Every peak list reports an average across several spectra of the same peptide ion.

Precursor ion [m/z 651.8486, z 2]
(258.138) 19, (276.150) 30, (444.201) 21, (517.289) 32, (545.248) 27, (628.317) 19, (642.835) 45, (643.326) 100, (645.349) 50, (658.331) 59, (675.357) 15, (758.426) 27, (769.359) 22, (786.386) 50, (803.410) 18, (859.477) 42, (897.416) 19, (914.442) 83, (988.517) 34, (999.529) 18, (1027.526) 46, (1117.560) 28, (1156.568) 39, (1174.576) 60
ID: KGEETIQQIEK
Conf.: 0.99
Alternatives: none found
Cleavages seen: 10 of 10
Order taken from the database: none
Annotated peaks:
* 643.326 = parent-NH3++
* 914.442 = b_8
* 1174.576 = y_10
* 658.331 = b_6
* 786.386 = b_7
* 645.349 = y_5
* 1027.526 = b_9
* 642.835 = parent-H2O++
* 859.477 = y_7
* 1156.568 = b_10
* 988.517 = y_8
* 517.289 = y_4
* 276.150 = y_2
* 1117.560 = y_9
* 758.426 = y_6
* 545.248 = b_5
* 769.359 = b_7-NH3
* 444.201 = b_4
* 628.317 = y_5-NH3
* 897.416 = b_8-NH3
* 258.138 = y_2-H2O
* 999.529 = a_9

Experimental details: Species: Zea mays. Acquired with CID fragmentation.